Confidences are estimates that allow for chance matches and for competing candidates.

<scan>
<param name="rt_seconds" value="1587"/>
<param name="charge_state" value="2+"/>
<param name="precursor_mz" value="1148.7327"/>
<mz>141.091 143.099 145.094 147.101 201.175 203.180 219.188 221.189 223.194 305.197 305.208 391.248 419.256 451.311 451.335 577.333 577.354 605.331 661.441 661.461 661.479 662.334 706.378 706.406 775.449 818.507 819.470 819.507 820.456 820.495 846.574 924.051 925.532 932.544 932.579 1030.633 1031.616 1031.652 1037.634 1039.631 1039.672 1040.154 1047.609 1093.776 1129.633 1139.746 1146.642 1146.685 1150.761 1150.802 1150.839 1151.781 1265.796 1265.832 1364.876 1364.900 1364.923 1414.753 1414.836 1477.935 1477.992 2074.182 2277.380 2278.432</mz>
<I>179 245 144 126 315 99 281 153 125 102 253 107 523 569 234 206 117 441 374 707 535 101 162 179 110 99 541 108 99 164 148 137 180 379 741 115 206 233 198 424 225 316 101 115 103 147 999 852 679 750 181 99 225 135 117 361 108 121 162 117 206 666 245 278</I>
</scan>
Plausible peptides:
1) (+304.21)-NWTLLVDGK(+304.21)PIK(+304.21) | tentative
2) (+304.21)-NWTLIVDGK(+304.21)PIK(+304.21) | tentative
I/L variants: identical fragment masses.
Neutral mass: 2295.451 Da
Fragment annotation (top candidate): b1 at 419.256, y1 at 451.311, a2 at 577.333, b2 at 605.331, y3 at 661.461, b3 at 706.378, b4 at 819.470, b5 at 932.544, b6 at 1031.616, y4 at 1093.776, b7-NH3 at 1129.633, b7 at 1146.642, y5 at 1150.761, y6 at 1265.796, y7 at 1364.876, y8 at 1477.935

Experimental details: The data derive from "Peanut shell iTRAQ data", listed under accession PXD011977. The sample was prepared from Arachis hypogaea. Experimental condition: run type: fraction series; material: shell; extract: high-pH reversed-phase peptide fraction; itraq channels: mixed treatment conditions. Digestion was done with trypsin. What were the spectra measured on? TripleTOF 5600.